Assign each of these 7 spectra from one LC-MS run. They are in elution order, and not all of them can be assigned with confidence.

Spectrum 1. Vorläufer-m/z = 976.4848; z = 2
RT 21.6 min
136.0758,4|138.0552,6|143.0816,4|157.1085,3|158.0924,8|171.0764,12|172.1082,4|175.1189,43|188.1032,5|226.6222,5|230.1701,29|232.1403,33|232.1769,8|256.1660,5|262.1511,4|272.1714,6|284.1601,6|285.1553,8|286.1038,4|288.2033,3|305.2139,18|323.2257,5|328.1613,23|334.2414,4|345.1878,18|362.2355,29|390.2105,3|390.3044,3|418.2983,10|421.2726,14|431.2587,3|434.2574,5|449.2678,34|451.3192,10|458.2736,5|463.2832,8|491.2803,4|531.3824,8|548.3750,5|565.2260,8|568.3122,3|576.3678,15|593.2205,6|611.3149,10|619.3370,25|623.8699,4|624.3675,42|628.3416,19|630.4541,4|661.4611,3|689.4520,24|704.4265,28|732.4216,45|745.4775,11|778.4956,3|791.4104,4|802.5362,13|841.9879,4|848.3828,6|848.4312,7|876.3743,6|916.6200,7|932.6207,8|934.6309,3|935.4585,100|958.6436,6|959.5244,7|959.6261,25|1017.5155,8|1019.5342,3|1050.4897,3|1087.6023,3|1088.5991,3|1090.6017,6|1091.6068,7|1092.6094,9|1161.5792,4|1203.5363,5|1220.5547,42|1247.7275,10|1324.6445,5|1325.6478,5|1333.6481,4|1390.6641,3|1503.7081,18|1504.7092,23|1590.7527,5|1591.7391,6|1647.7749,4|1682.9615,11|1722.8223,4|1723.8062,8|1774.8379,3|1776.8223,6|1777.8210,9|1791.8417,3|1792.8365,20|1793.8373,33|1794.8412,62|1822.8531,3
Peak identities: 175.12 is y1+ +R, 232.14 is y2+ +G, 345.19 is y3+ +P[Oxidation], 458.27 is y4+ +L, 628.34 is y6+ +P[Oxidation]G, 791.41 is y7+ +Y, 848.43 is y8+ +G, 935.46 is y9+ +S, 1050.49 is y10+ +D, 1220.55 is y12+ +P[Oxidation]G, 1333.65 is y13+ +I, 1390.66 is y14+ +G, 1503.71 is y15+ +P[Oxidation], 1590.75 is y16+ +S, 362.24 is b1+ +[TMTpro]-G, 449.27 is b2+ +S, 619.34 is b4+ +P[Oxidation]G, 732.42 is b5+ +I, 1017.52 is b8+ +P[Oxidation]GD, 1161.58 is b10+ +SG, 1324.64 is b11+ +Y, 157.11 is y1-H2O+, 158.09 is y1-NH3+, 328.16 is y3-NH3+, 611.31 is y6-NH3+, 1203.54 is y12-NH3+, 431.26 is b2-H2O+, 334.24 is a1+, 421.27 is a2+, 704.43 is a5+, 143.08 is int(P[Oxidation]G-CO), 171.08 is int(P[Oxidation]G), 284.16 is int(P[Oxidation]GI), 286.10 is int(P[Oxidation]GD), 593.22 is int(P[Oxidation]GDSGY), 136.08 is imm Y, 305.21 is cleaved tag, 1325.65 is b11+ isotope, 1504.71 is y15+ isotope
Ranking:
1. [TMTpro]-GSP[Oxidation]GIP[Oxidation]GDSGYP[Oxidation]GLP[Oxidation]GR, probability 0.75
2. none of these, probability 0.25

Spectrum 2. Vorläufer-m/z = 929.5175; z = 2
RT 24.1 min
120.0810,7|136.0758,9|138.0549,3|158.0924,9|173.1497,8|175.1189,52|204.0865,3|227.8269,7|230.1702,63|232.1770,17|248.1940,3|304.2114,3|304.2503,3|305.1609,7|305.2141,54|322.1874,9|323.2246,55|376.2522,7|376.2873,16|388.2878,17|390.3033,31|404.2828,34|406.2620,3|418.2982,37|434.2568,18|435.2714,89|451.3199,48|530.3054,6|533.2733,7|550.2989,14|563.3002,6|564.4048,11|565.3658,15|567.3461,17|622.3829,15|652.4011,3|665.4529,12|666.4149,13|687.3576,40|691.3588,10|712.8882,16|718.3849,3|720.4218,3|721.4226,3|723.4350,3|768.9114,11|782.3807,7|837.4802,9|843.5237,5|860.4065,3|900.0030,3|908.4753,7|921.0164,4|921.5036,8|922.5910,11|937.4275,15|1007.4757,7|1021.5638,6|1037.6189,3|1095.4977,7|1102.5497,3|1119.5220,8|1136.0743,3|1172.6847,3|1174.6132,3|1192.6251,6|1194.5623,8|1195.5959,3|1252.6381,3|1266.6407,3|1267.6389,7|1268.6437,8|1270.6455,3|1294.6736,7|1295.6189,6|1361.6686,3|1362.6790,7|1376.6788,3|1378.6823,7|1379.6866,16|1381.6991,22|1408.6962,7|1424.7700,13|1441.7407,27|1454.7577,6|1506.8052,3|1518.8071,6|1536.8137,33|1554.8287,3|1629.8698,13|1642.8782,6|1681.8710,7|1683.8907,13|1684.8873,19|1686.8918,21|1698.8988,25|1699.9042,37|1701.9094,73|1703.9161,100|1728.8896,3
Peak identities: 451.32 is y1+ +K[TMTpro], 565.37 is y2+ +N, 622.38 is y3+ +G, 908.48 is y6+ +GNN[Deamidated], 1021.56 is y7+ +L, 1192.63 is y9+ +GN, 1454.76 is y11+ +YV, 404.28 is b1+ +[TMTpro]-V, 567.35 is b2+ +Y, 666.41 is b3+ +V, 723.44 is b4+ +G, 837.48 is b5+ +N, 376.29 is a1+, 136.08 is imm Y, 305.21 is cleaved tag
Ranking:
1. [TMTpro]-VYVGNLGNN[Deamidated]GNK[TMTpro], probability 0.80
2. [TMTpro]-VYVGNLGN[Deamidated]NGNK[TMTpro], probability 0.10
Positional isomers that this scan does not fully resolve.
From protein: Serine/arginine-rich splicing factor 3 (Srsf3, P84104)

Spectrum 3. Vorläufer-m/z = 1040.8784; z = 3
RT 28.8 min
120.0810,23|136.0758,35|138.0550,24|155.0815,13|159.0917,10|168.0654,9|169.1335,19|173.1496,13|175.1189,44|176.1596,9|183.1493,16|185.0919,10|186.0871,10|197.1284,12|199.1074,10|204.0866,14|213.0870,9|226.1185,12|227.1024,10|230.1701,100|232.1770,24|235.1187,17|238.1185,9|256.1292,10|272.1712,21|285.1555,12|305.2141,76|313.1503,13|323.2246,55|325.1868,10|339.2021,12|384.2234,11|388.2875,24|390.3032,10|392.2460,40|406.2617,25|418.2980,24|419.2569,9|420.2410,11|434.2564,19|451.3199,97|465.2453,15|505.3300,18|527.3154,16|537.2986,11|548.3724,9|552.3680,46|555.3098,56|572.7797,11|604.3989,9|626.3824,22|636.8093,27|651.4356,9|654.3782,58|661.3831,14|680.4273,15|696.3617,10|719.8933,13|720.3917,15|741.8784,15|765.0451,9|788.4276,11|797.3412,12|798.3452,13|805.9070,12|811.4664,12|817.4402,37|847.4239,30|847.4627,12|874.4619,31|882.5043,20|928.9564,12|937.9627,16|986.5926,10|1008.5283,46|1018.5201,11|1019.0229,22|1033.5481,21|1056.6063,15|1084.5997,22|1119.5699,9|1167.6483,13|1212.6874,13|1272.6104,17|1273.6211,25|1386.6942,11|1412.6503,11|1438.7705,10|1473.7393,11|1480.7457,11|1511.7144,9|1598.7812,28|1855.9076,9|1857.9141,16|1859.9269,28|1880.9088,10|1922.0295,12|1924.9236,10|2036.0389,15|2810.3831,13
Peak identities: 451.32 is y1+ +K[TMTpro], 552.37 is y2+ +T, 680.43 is y3+ +Q, 811.47 is y4+ +M, 882.50 is y5+ +A, 1167.65 is y7+ +WV, 1438.77 is y9+ +RD, 719.89 is y9++, 2036.04 is y14+, 1018.52 is y14++, 392.25 is b1+ +[TMTpro]-S, 555.31 is b2+ +Y, 654.38 is b3+ +V, 817.44 is b4+ +Y, 874.46 is b5+ +G, 1084.60 is b7+ +PI, 1119.57 is b16++, 537.30 is b2-H2O+, 527.32 is a2+, 626.38 is a3+, 1056.61 is a7+, 120.08 is imm F, 136.08 is imm Y, 159.09 is imm W, 305.21 is cleaved tag, 720.39 is y9++ isotope, 1019.02 is y14++ isotope
Ranking:
1. [TMTpro]-SYVYGPIPHTFDRDWVAMQTK[TMTpro] as its M+1 isotope, probability 0.99
Modified residues: a TMTpro tag on the N-terminus and a TMTpro tag on K21 | From protein: Cytochrome c oxidase subunit 4 isoform 1, mitochondrial (Cox4i1, P19783)

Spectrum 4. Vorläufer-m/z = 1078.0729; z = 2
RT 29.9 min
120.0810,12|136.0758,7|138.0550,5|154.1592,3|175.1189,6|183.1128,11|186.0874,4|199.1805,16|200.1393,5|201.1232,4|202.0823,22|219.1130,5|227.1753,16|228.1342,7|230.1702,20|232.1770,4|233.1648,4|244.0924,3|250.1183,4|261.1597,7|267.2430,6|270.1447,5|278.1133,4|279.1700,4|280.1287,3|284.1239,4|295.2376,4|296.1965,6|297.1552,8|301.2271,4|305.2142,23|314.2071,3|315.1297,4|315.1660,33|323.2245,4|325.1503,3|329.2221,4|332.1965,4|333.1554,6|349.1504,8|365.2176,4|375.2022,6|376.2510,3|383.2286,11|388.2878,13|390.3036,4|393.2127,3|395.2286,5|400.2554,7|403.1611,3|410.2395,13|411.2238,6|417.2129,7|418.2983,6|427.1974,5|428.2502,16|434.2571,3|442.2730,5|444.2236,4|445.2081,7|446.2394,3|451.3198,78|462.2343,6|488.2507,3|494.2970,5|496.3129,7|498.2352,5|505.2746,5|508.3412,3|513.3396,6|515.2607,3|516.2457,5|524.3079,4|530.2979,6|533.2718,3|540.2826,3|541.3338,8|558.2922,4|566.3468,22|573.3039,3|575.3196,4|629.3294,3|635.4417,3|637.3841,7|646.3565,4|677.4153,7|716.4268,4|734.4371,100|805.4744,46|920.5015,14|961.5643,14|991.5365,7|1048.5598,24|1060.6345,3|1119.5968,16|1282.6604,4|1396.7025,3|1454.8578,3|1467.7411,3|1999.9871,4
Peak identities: 451.32 is y1+ +K[TMTpro], 566.35 is y2+ +D, 637.38 is y3+ +A, 734.44 is y4+ +P, 805.47 is y5+ +A, 920.50 is y6+ +D, 991.54 is y7+ +A, 1048.56 is y8+ +G, 1119.60 is y9+ +A, 1282.66 is y10+ +Y, 1396.70 is y11+ +N, 1467.74 is y12+ +A, 227.18 is b2+ +LL, 314.21 is b3+ +S, 428.25 is b4+ +N, 541.33 is b5+ +L, 716.43 is y4-H2O+, 296.20 is b3-H2O+, 410.24 is b4-H2O+, 411.22 is b4-NH3+, 524.31 is b5-NH3+, 199.18 is a2+, 400.26 is a4+, 513.34 is a5+, 183.11 is int(LS-H2O), 186.09 is int(AN), 200.14 is int(NL-CO), 201.12 is int(LS), 202.08 is int(SN), 219.11 is int(FA), 228.13 is int(NL), 233.16 is int(LF-CO), 244.09 is int(GAD), 250.12 is int(NY-CO), 261.16 is int(LF), 278.11 is int(NY), 284.12 is int(DAP), 297.16 is int(LSN-H2O), 315.13 is int(AGAD), 315.17 is int(LSN), 332.20 is int(LFA), 333.16 is int(FAN), 349.15 is int(ANY), 375.20 is int(NLF), 446.24 is int(NLFA), 462.23 is int(SNLF), 120.08 is imm F, 136.08 is imm Y, 305.21 is cleaved tag
Ranking:
1. LLSNLFANYAGADAPADK[TMTpro], probability 0.99
Modified residues: a TMTpro tag on K18 | From protein: Myosin-7 (Myh7, Q91Z83)

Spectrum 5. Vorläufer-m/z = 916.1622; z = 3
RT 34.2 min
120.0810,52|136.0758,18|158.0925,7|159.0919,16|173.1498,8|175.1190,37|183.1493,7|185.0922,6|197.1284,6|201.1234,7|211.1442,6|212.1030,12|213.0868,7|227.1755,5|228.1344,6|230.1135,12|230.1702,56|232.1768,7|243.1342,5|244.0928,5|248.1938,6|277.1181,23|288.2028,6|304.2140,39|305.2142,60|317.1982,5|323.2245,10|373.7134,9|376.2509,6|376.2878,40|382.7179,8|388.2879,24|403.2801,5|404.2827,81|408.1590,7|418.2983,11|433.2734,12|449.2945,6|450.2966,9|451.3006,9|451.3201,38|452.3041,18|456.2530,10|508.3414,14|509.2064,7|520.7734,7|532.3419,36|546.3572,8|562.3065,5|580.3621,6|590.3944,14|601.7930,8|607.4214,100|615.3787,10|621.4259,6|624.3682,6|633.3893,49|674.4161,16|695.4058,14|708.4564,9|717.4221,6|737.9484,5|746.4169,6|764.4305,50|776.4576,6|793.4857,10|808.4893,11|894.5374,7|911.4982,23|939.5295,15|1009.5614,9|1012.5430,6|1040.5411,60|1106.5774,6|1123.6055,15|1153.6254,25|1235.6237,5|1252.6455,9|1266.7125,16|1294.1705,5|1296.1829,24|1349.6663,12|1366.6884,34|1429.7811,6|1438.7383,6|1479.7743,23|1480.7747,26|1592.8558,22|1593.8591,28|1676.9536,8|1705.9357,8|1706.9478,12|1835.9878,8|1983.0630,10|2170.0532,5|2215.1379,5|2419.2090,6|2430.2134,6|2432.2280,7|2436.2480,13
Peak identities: 175.12 is y1+ +R, 607.42 is y2+ +K[TMTpro], 304.21 is y2++, 793.49 is y4+ +AD, 1009.56 is y6+ +SE, 1123.61 is y7+ +N, 562.31 is y7++, 1252.65 is y8+ +E, 1366.69 is y9+ +N, 1479.77 is y10+ +L, 1592.86 is y11+ +L, 1705.94 is y12+ +I, 404.28 is b1+ +[TMTpro]-V, 532.34 is b2+ +Q, 633.39 is b3+ +T, 764.43 is b4+ +M, 911.50 is b5+ +F, 1040.54 is b6+ +E, 1153.63 is b7+ +I, 1266.71 is b8+ +L, 158.09 is y1-NH3+, 590.39 is y2-NH3+, 776.46 is y4-NH3+, 1106.58 is y7-NH3+, 1235.62 is y8-NH3+, 1349.67 is y9-NH3+, 615.38 is b3-H2O+, 746.42 is b4-H2O+, 376.29 is a1+, 1012.54 is a6+, 212.10 is int(QT-H2O), 227.18 is int(IL), 228.13 is int(LN), 230.11 is int(QT), 243.13 is int(EI), 244.09 is int(NE), 277.12 is int(FE), 408.16 is int(MFE), 509.21 is int(TMFE), 120.08 is imm F, 305.21 is cleaved tag, 1480.77 is y10+ isotope, 1593.86 is y11+ isotope, 1706.95 is y12+ isotope
Ranking:
1. [TMTpro]-VQTMFEILLNENSEADK[TMTpro]R as its M+1 isotope, probability 0.99
Modified residues: a TMTpro tag on the N-terminus and a TMTpro tag on K17 | From protein: Protein unc-45 homolog B (Unc45b, Q8CGY6)

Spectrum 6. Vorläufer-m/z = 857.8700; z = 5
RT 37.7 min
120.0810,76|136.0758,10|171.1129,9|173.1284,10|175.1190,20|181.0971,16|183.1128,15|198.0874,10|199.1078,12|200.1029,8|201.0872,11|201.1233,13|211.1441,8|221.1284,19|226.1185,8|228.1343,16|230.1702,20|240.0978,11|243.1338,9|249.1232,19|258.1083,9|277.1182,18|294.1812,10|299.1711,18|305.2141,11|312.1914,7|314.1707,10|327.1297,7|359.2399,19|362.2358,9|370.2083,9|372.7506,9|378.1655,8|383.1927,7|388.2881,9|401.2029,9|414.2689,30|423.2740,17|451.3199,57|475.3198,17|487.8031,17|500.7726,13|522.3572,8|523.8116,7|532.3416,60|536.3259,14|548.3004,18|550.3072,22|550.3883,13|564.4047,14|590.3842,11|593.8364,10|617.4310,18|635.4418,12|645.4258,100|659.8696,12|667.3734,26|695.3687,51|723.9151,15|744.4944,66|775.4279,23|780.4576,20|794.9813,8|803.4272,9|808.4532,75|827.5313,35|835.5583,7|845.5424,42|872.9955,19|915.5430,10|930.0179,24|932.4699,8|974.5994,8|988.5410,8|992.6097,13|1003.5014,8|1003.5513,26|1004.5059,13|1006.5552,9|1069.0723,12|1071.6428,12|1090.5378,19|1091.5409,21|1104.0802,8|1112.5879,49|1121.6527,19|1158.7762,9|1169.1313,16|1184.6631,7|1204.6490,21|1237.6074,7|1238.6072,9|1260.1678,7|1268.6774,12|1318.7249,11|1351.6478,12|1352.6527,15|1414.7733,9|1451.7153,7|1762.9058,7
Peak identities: 451.32 is y1+ +K[TMTpro], 550.39 is y2+ +V, 915.54 is y5+ +PMH, 1071.64 is y6+ +R, 536.33 is y6++, 593.84 is y7++ +D, 667.37 is y8++ +F, 723.92 is y9++ +L, 780.46 is y10++ +L, 873.00 is y12++ +GQ, 930.02 is y13++ +N, 1003.55 is y14++ +F, 1069.07 is y15++ +M, 1112.59 is y16++ +S, 1169.13 is y17++ +I, 1204.65 is y18++ +A, 803.43 is y18+++, 1268.68 is y19++ +Q, 362.24 is b1+ +[TMTpro]-G, 475.32 is b2+ +I, 532.34 is b3+ +G, 645.43 is b4+ +I, 744.49 is b5+ +V, 845.54 is b6+ +T, 992.61 is b7+ +F, 1121.65 is b8+ +E, 1104.08 is y16-NH3++, 1260.17 is y19-NH3++, 827.53 is b6-H2O+, 974.60 is b7-H2O+, 1318.72 is b10-H2O+, 617.43 is a4+, 171.11 is int(IG), 173.13 is int(VT-CO), 183.11 is int(VT-H2O), 200.10 is int(QA), 201.09 is int(EA), 201.12 is int(VT), 221.13 is int(TF-CO), 228.13 is int(VQ), 240.10 is int(EQ-H2O), 243.13 is int(IE), 249.12 is int(TF), 258.11 is int(EQ), 277.12 is int(FE), 299.17 is int(AVQ), 314.17 is int(IEA), 370.21 is int(AVQA), 378.17 is int(TFE), 401.20 is int(SIEA), 120.08 is imm F, 305.21 is cleaved tag
Ranking:
1. [TMTpro]-GIGIVTFEQSIEAVQAISMFNGQLLFDRPMHVK[TMTpro] as its M+1 isotope, probability 0.99
Modified residues: a TMTpro tag on the N-terminus and a TMTpro tag on K33 | From protein: Heterogeneous nuclear ribonucleoprotein M (Hnrnpm, Q9D0E1)

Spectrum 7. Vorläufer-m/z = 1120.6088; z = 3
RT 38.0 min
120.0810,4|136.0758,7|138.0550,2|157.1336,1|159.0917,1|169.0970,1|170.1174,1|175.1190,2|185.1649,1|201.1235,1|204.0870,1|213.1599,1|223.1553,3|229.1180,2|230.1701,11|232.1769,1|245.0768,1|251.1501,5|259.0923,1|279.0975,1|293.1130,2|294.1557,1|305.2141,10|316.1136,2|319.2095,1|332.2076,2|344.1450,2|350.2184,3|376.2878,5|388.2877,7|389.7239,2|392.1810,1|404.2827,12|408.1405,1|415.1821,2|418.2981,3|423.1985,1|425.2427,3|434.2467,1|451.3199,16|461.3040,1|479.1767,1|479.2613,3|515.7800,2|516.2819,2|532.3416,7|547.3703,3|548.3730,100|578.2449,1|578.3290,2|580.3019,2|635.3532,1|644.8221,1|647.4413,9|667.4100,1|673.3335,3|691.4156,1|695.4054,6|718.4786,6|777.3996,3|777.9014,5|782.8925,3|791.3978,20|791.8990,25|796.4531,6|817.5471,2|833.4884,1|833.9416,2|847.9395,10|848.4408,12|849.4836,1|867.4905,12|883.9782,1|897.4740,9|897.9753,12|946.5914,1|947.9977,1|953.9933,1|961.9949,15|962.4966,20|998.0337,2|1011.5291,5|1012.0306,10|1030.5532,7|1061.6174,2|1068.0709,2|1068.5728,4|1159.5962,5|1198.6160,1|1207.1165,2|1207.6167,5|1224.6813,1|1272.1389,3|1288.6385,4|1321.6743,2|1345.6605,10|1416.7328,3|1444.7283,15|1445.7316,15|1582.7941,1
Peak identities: 451.32 is y1+ +K[TMTpro], 548.37 is y2+ +P, 647.44 is y3+ +V, 718.48 is y4+ +A, 817.55 is y5+ +V, 946.59 is y6+ +E, 1061.62 is y7+ +D, 1224.68 is y8+ +Y, 404.28 is b1+ +[TMTpro]-V, 532.34 is b2+ +Q, 695.41 is b3+ +Y, 796.45 is b4+ +T, 867.49 is b5+ +A, 1030.55 is b6+ +Y, 1159.60 is b7+ +E, 1288.64 is b8+ +E, 1345.66 is b9+ +G, 1444.73 is b10+ +V, 791.40 is b11++ +H, 847.94 is b12++ +L, 897.47 is b13++ +V, 961.99 is b14++ +E, 1011.53 is b15++ +V, 1068.07 is b16++ +L, 1207.12 is b18++ +YD, 849.48 is b5-H2O+, 376.29 is a1+, 667.41 is a3+, 1416.73 is a10+, 185.16 is int(LV-CO), 201.12 is int(VE-CO), 213.16 is int(LV), 223.16 is int(HL-CO), 229.12 is int(VE), 245.08 is int(DE), 251.15 is int(HL), 259.09 is int(EE), 279.10 is int(YD), 293.11 is int(YE), 294.16 is int(GVH), 316.11 is int(EEG), 344.15 is int(DEV), 350.22 is int(VHL), 392.18 is int(LYD), 408.14 is int(YDE), 415.18 is int(EEGV), 423.20 is int(EGVH), 479.18 is int(YEEG), 479.26 is int(HLVE), 136.08 is imm Y, 305.21 is cleaved tag, 791.90 is b11++ isotope, 848.44 is b12++ isotope, 897.98 is b13++ isotope, 962.50 is b14++ isotope, 1012.03 is b15++ isotope, 1068.57 is b16++ isotope, 1207.62 is b18++ isotope, 1445.73 is b10+ isotope
Ranking:
1. [TMTpro]-VQYTAYEEGVHLVEVLYDEVAVPK[TMTpro] as its M+1 isotope, probability 0.99
Modified residues: a TMTpro tag on the N-terminus and a TMTpro tag on K24 | From protein: Filamin-C (Flnc, Q8VHX6)

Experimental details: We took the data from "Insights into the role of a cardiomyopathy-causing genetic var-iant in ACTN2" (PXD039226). Sampled organism(s): Mus musculus. Conditions of this sample: strain: C57BL/6J; material: embryonic heart ventricle; time: embryonic day 15.5; multiplexed genotypes: wild type and homozygous Actn2 p.Met228Thr (6 each). The digesting enzyme was trypsin. The experiment used Q Exactive HF as its mass spectrometer.